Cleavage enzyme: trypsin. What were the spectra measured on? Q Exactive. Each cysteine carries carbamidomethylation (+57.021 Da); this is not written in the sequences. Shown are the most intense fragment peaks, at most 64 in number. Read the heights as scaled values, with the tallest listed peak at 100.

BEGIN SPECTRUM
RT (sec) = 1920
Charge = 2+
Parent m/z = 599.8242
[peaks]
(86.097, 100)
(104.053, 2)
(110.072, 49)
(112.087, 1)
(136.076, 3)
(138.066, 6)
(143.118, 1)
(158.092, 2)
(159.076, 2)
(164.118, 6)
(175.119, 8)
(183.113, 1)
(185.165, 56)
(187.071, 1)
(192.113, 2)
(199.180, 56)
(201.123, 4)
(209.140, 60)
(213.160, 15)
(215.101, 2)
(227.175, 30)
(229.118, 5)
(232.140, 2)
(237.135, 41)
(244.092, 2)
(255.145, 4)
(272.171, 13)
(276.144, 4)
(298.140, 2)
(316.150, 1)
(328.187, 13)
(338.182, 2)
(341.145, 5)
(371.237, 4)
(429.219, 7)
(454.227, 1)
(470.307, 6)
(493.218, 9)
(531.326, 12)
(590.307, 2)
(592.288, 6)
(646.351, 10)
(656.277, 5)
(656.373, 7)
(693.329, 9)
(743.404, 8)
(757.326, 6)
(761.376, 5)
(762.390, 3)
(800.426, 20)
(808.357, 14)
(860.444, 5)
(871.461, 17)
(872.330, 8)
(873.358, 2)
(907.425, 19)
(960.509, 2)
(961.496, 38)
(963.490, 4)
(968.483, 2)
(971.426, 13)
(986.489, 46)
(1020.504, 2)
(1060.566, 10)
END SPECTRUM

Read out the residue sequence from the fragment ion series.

Neutral precursor mass: 1197.634 Da, from m/z 599.8242 at charge 2+.

y series, C-terminal residue first, counted from water plus a proton (19.018):
y1 175.119: +156.101 = R
y2 272.171: +97.052 = P
y3 371.237: +99.066 = V
y4 470.307: +99.070 = V
y? 656.373: +186.066 = a gap that may be W, or A + D, or E + G (this step gives no order)
y? 743.404: +87.031 = S
y? 800.426: +57.022 = G
y? 871.461: +71.035 = A
y? 986.489: +115.028 = D
Taking the last y ion from MH+ leaves 212.15 = a gap that may be L/I + V (this step gives no order)

b series, read from the N-terminus, starting from a proton (1.007):
b2 213.160: +212.153 = a gap that may be L/I + V (this step gives no order)
b3 328.187: +115.027 = D

That gives {212.153}DAGS{186.066}VVPR; these steps do not settle the rest.

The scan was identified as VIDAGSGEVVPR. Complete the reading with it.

VI accounts for the 212.153 gap (calc. 212.152).
GE accounts for the 186.066 gap (calc. 186.064).
Total: 1197.635 Da calculated, 1197.634 Da from the precursor.

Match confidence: almost certain
Identified fragments: 86.097 Imm-L/I | 112.087 Imm-R-NH3 | 158.092 y1-NH3 | 159.076 int. DA-CO | 175.119 y1 | 185.165 a2 | 187.071 int. DA | 201.123 int. ID-CO | 213.160 b2 | 229.118 int. ID | 244.092 int. DAG | 255.145 y2-NH3 | 272.171 y2 | 328.187 b3 | 371.237 y3 | 470.307 y4 | 656.373 y6 | 743.404 y7 | 800.426 y8 | 871.461 y9 | 968.483 y10-H2O | 986.489 y10